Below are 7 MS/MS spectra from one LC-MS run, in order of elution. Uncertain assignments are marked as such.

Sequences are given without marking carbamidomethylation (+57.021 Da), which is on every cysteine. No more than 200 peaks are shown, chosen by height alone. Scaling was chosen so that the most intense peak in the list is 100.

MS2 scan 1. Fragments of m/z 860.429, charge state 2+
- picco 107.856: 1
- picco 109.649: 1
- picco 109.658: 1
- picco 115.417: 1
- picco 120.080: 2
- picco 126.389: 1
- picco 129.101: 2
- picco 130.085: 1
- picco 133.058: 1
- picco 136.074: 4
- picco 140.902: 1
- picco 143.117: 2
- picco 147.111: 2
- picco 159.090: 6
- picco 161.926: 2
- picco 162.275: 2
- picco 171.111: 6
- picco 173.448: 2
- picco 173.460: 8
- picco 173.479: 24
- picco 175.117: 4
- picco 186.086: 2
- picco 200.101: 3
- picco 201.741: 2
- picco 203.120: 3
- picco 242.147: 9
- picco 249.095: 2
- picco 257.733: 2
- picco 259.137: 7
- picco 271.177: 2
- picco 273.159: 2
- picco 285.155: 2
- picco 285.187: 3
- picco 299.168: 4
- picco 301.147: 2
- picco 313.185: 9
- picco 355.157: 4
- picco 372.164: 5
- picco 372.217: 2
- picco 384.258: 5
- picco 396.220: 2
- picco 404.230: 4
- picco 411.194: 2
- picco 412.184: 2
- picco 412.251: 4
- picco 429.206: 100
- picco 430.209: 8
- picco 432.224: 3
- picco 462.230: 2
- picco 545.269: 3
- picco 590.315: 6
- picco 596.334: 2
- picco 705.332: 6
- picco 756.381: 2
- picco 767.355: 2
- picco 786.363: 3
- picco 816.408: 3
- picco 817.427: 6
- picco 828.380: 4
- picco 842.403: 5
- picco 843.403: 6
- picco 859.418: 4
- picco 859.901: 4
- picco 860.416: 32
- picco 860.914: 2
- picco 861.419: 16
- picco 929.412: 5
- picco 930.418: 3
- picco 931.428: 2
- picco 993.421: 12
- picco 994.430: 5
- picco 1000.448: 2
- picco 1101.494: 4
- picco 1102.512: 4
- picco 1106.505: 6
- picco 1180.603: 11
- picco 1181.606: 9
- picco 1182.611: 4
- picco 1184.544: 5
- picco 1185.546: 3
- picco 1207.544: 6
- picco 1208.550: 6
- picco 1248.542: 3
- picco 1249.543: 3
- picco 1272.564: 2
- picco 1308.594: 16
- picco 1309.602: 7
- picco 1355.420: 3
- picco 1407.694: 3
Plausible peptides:
- LGAAVTTICQN(+0.98)SENIK (confidence 95%)
Bond coverage: 10 of 15
Marked peaks: 147.111 y1+ | 590.315 y5+ | 705.332 y6+ | 993.421 y8+ | 1106.505 y9+ | 1207.544 y10+ | 1308.594 y11+ | 171.111 b2+ | 242.147 b3+ | 313.185 b4+ | 412.251 b5+ | 129.101 y1-H2O+ | 130.085 y1-NH3+ | 596.334 b7-H2O+ | 143.117 a2+ | 285.187 a4+ | 384.258 a5+ | 200.101 int GAA | 299.168 int GAAV | 994.430 y8+ 13C | 1208.550 y10+ 13C | 1309.602 y11+ 13C

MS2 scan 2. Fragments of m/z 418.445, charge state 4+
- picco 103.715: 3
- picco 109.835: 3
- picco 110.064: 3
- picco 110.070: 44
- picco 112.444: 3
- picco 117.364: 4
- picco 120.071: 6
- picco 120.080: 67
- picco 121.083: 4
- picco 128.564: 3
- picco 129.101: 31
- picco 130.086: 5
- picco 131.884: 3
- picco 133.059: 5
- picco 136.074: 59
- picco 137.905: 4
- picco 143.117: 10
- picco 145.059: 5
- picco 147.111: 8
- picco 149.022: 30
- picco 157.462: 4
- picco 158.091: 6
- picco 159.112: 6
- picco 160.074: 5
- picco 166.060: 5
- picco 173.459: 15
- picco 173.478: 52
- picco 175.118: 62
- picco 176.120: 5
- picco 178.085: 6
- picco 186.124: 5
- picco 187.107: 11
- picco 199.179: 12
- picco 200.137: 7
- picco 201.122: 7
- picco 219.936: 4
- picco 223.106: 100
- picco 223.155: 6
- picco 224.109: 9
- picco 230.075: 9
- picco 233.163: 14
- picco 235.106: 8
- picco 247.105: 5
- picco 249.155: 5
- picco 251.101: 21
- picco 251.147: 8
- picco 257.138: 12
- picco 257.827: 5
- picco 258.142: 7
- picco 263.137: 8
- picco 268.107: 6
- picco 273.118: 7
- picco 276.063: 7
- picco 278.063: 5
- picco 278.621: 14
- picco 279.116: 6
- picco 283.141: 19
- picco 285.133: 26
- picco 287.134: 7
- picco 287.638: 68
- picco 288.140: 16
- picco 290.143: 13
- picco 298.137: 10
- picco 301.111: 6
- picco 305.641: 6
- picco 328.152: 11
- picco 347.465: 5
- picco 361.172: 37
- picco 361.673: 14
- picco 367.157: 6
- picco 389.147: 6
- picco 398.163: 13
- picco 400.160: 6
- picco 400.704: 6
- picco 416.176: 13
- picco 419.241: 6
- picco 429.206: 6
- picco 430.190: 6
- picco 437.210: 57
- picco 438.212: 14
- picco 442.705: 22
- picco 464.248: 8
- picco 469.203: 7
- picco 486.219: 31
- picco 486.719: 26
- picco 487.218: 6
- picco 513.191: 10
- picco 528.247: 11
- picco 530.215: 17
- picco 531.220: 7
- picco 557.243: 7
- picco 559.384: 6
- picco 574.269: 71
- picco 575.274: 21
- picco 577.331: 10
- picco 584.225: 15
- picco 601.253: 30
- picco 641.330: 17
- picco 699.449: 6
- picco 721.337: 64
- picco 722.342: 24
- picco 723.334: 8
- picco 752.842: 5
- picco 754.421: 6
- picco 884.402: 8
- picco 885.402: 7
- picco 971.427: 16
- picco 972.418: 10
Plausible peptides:
- N(+0.98)GKDNAVSYFHFDR (confidence 90%)
Bond coverage: 10 of 13
Marked peaks: 175.118 y1+ | 290.143 y2+ | 437.210 y3+ | 574.269 y4+ | 287.638 y4++ | 721.337 y5+ | 361.172 y5++ | 884.402 y6+ | 442.705 y6++ | 971.427 y7+ | 486.219 y7++ | 416.176 b4+ | 530.215 b5+ | 601.253 b6+ | 158.091 y1-NH3+ | 273.118 y2-NH3+ | 557.243 y4-NH3+ | 283.141 b3-H2O+ | 398.163 b4-H2O+ | 513.191 b5-NH3+ | 584.225 b6-NH3+ | 145.059 a2+ | 159.112 int VS-CO | 186.124 int GK | 187.107 int VS | 223.106 int SY-CO | 230.075 int DN | 251.101 int SY | 257.138 int FH-CO | 258.142 int AVS | 285.133 int FH | 301.111 int DNA | 400.160 int HFD | 429.206 int KDNA | 110.070 H immonium | 120.080 F immonium | 136.074 Y immonium | 121.083 F immonium 13C | 176.120 y1+ 13C | 224.109 int SY-CO 13C | 288.140 y4++ 13C | 361.673 y5++ 13C | 438.212 y3+ 13C | 486.719 y7++ 13C | 487.218 y7++ 13C2 | 531.220 b5+ 13C | 575.274 y4+ 13C | 722.342 y5+ 13C | 885.402 y6+ 13C

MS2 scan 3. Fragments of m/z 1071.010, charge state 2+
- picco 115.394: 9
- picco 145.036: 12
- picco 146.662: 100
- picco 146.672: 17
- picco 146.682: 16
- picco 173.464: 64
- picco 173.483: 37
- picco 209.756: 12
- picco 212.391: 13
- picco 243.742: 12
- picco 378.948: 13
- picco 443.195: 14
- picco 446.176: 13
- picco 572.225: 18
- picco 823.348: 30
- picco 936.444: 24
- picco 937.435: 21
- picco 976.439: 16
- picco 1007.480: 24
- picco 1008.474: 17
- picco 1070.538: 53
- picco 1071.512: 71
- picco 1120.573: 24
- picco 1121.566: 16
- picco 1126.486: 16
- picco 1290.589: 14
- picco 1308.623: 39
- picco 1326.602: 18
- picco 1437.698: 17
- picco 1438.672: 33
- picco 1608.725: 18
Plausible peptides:
- DATGTSGIESTLALCTDSNVK selected as M+1 (confidence 90%)
Bond coverage: 6 of 20
From protein: Ataxin-7 1 (ROHU_005120, A0A498NA08)
Taxon: Labeo rohita
Marked peaks: 823.348 y7+ | 936.444 y8+ | 1007.480 y9+ | 1120.573 y10+ | 1308.623 y12+ | 1437.698 y13+ | 572.225 b7-H2O+ | 1008.474 y9+ 13C

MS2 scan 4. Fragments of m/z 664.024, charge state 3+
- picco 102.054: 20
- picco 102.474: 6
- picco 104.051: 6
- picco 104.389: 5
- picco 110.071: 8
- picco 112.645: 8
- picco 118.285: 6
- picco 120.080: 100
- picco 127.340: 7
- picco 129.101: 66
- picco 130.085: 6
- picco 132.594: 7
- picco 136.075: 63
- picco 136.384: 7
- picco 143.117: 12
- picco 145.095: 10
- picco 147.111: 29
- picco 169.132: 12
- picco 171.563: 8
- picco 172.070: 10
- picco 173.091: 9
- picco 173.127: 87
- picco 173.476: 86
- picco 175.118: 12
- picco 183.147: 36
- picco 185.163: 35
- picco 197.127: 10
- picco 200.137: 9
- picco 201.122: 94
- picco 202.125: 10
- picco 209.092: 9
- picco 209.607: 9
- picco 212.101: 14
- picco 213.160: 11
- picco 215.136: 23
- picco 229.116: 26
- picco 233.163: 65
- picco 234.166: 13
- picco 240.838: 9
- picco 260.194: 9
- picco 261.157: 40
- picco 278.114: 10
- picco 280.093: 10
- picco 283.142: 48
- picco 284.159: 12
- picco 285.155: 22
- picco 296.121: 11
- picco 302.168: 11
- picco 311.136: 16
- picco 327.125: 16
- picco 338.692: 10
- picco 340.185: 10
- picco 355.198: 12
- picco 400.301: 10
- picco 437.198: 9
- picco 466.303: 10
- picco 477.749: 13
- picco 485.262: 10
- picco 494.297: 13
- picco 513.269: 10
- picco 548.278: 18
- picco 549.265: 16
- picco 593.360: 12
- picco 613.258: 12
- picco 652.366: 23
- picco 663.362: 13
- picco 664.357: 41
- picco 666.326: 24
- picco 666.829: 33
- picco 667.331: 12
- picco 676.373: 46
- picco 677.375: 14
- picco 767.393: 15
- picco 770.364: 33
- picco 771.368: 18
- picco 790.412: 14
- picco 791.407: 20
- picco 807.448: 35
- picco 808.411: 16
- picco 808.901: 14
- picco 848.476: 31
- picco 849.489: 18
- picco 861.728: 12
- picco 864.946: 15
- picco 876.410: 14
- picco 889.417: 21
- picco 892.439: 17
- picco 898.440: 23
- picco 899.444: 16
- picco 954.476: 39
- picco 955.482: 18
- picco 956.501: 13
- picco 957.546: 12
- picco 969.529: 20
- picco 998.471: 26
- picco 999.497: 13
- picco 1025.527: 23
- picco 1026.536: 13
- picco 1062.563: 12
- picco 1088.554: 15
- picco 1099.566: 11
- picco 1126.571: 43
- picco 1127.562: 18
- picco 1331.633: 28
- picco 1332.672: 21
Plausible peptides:
- LFIGNLPNDITDPEFRK selected as M+1 (confidence 90%)
Bond coverage: 7 of 16
From protein: Splicing factor, proline- and glutamine-rich (H4Q32_006128, A0ABQ8LQ81)
Taxon: Labeo rohita
Marked peaks: 147.111 y1+ | 676.373 y5+ | 338.692 y5++ | 791.407 y6+ | 892.439 y7+ | 1331.633 y11+ | 666.326 y11++ | 808.411 y14++ | 864.946 y15++ | 261.157 b2+ | 129.101 y1-H2O+ | 130.085 y1-NH3+ | 233.163 a2+ | 285.155 int IGN | 327.125 int PND | 102.054 E immonium | 120.080 F immonium | 234.166 a2+ 13C | 666.829 y11++ 13C | 667.331 y11++ 13C2 | 677.375 y5+ 13C

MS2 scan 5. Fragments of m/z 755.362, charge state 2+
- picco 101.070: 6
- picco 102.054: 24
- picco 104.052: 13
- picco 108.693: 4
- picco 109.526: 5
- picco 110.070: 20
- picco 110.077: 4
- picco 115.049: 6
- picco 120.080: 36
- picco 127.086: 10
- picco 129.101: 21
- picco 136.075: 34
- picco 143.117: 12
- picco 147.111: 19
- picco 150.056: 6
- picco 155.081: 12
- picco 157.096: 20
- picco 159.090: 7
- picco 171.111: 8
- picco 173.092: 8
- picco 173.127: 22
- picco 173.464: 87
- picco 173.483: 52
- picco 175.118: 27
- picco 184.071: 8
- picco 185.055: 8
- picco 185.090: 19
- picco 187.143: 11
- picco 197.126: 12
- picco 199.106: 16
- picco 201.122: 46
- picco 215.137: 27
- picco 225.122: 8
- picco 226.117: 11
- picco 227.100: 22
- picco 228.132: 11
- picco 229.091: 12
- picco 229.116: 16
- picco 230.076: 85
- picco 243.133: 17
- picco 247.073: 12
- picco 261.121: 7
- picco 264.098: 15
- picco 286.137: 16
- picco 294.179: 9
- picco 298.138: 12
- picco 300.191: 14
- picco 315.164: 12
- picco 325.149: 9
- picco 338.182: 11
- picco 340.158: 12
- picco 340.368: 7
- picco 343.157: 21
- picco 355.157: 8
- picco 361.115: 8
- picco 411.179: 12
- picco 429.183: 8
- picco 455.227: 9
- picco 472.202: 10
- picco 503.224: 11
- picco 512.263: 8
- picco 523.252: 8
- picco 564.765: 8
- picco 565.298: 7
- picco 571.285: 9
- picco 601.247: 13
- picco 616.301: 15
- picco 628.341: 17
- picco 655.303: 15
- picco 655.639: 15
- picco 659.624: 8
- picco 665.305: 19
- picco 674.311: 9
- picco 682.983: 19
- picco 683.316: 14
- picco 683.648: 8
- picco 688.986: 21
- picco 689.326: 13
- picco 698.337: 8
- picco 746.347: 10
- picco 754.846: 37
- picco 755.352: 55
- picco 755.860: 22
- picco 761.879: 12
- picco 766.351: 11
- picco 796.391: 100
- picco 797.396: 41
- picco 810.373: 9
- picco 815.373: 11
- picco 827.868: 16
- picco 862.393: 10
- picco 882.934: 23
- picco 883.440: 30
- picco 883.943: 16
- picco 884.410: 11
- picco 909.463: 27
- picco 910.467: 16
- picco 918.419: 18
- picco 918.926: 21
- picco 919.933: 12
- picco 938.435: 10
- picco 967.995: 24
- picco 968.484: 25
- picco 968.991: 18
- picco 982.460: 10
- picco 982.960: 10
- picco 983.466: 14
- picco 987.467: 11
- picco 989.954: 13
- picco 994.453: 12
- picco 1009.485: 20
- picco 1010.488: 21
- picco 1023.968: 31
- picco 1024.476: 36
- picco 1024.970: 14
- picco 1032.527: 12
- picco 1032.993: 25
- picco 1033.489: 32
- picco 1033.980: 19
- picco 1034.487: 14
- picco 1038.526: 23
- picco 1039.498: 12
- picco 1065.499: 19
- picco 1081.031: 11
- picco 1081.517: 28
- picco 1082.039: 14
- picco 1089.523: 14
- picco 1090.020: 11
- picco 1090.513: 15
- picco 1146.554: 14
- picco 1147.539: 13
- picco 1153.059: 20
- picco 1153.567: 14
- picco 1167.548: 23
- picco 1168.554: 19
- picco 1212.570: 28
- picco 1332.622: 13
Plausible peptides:
- NN(+0.98)IEEIPQNYFK (confidence 70%)
- N(+0.98)NIEEIPQNYFK (confidence 25%)
Marked peaks (top candidate): 147.111 y1+ | 294.179 y2+ | 571.285 y4+ | 796.391 y6+ | 909.463 y7+ | 1038.526 y8+ | 1167.548 y9+ | 698.337 y11++ | 230.076 b2+ | 343.157 b3+ | 472.202 b4+ | 601.247 b5+ | 129.101 y1-H2O+ | 689.326 y11-H2O++ | 325.149 b3-H2O+ | 315.164 a3+ | 746.347 parent-H2O++ | 340.158 int PQN | 503.224 int PQNY | 101.070 Q immonium | 102.054 E immonium | 120.080 F immonium | 136.075 Y immonium | 797.396 y6+ 13C | 910.467 y7+ 13C | 1168.554 y9+ 13C

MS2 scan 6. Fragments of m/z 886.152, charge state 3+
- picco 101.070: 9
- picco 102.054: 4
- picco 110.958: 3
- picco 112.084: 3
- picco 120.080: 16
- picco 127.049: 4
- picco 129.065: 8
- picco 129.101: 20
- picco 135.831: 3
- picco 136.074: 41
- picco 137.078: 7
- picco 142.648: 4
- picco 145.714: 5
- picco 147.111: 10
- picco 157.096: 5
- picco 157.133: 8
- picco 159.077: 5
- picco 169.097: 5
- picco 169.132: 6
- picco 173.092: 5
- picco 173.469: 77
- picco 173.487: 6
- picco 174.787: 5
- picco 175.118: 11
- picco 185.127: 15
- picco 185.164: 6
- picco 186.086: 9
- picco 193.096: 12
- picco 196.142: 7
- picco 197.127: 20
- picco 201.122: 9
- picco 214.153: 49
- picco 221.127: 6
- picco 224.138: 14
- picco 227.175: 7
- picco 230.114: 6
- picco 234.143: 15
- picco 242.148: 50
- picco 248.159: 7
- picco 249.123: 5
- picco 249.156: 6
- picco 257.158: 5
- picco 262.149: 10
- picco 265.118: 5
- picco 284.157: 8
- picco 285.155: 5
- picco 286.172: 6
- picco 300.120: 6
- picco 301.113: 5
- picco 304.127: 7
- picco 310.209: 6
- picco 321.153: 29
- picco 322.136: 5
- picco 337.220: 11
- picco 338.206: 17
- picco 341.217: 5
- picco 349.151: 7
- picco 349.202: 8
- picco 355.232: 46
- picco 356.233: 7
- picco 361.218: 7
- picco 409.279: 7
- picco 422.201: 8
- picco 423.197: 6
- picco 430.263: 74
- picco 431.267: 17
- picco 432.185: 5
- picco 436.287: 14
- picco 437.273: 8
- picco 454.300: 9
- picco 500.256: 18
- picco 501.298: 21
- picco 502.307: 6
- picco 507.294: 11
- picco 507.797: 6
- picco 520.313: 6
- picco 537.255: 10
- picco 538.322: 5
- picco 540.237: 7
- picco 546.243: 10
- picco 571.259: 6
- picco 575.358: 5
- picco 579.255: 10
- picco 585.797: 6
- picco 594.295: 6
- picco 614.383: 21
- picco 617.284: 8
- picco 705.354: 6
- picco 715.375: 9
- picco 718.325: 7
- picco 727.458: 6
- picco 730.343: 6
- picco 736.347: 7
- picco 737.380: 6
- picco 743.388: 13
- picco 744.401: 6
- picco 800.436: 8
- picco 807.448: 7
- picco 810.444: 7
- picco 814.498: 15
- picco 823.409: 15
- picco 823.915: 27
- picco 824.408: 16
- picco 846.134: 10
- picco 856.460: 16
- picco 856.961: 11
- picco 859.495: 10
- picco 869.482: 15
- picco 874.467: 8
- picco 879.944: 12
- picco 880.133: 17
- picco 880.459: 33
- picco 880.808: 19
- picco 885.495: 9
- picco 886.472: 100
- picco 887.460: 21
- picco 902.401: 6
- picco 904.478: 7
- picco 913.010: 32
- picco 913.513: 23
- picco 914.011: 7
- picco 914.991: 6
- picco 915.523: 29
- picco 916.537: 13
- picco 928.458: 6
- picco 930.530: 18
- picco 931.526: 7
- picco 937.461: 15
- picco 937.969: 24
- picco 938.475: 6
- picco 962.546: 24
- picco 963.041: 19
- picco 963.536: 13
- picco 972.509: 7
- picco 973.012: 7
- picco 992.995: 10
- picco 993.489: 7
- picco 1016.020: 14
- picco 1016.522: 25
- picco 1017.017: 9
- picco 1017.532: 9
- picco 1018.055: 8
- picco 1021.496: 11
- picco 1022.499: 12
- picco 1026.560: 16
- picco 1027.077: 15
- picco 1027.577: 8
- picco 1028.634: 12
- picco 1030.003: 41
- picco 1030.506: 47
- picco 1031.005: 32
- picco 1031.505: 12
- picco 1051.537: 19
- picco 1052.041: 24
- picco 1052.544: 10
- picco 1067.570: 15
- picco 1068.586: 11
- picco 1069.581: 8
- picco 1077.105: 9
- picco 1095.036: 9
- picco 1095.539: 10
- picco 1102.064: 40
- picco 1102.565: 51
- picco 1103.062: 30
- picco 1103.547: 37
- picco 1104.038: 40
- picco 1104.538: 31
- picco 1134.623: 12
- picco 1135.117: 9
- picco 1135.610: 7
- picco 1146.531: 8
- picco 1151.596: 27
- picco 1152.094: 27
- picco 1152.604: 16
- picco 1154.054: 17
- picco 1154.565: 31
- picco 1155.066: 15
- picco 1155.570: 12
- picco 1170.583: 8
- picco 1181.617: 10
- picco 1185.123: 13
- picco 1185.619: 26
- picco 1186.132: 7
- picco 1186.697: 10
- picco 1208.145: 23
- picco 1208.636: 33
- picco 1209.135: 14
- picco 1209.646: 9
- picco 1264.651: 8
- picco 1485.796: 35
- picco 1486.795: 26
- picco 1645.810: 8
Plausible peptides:
- QLLVTASN(+0.98)SQKPSDSALTSLLAPVSK (confidence 85%)
- QLLVTASNSQ(+0.98)KPSDSALTSLLAPVSK (confidence 10%)
Bond coverage: 18 of 25
From protein: Adenylyl cyclase-associated protein (H4Q32_006205, A0ABQ8LQF4)
Taxon: Labeo rohita
Marked peaks (top candidate): 147.111 y1+ | 234.143 y2+ | 430.263 y4+ | 501.298 y5+ | 614.383 y6+ | 727.458 y7+ | 814.498 y8+ | 1028.634 y10+ | 1186.697 y12+ | 1485.796 y15+ | 807.448 y16++ | 914.991 y18++ | 972.509 y19++ | 1016.020 y20++ | 1051.537 y21++ | 1102.064 y22++ | 1151.596 y23++ | 1208.145 y24++ | 242.148 b2+ | 355.232 b3+ | 454.300 b4+ | 129.101 y1-H2O+ | 224.138 b2-H2O+ | 337.220 b3-H2O+ | 338.206 b3-NH3+ | 436.287 b4-H2O+ | 437.273 b4-NH3+ | 538.322 b5-NH3+ | 101.070 a1+ | 214.153 a2+ | 880.133 parent-H2O+++ | 880.459 parent-NH3+++ | 284.157 int PVS | 286.172 int ALT | 356.233 b3+ 13C | 431.267 y4+ 13C | 973.012 y19++ 13C | 1016.522 y20++ 13C | 1017.017 y20++ 13C2 | 1052.041 y21++ 13C | 1052.544 y21++ 13C2 | 1102.565 y22++ 13C | 1103.062 y22++ 13C2 | 1152.094 y23++ 13C | 1152.604 y23++ 13C2 | 1208.636 y24++ 13C | 1209.135 y24++ 13C2 | 1209.646 y24++ 13C3 | 1486.795 y15+ 13C

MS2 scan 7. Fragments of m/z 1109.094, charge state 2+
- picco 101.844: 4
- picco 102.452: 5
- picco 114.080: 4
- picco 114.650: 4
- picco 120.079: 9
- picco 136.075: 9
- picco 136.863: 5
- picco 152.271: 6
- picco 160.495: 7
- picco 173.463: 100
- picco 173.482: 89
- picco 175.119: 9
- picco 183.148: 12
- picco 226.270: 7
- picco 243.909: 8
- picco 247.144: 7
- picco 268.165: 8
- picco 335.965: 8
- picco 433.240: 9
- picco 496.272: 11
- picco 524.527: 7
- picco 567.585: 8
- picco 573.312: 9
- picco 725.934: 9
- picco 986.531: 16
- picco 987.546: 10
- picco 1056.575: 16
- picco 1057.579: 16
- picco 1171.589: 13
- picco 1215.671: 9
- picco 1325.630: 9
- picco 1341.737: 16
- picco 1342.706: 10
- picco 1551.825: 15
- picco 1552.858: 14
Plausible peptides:
- VFTGPYPIGIDPIWNIATNK selected as M+1 (confidence 90%)
Bond coverage: 6 of 19
From protein: V-type proton ATPase subunit a (ROHU_029281, A0A498LWC4)
Taxon: Labeo rohita
Marked peaks: 433.240 y4+ | 1056.575 y9+ | 1171.589 y10+ | 1341.737 y12+ | 1551.825 y14+ | 247.144 b2+ | 268.165 int PIG | 496.272 int PIGID | 120.079 F immonium | 136.075 Y immonium | 1057.579 y9+ 13C

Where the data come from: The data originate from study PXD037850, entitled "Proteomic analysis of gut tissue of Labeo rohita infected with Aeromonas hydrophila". This one is from Labeo rohita. The sample: material: intestine tissue; treatment: vehicle (PBS injection); time: 48 hours post infection. Protein cleavage by trypsin. MS/MS on Orbitrap Fusion, fragmentation by HCD.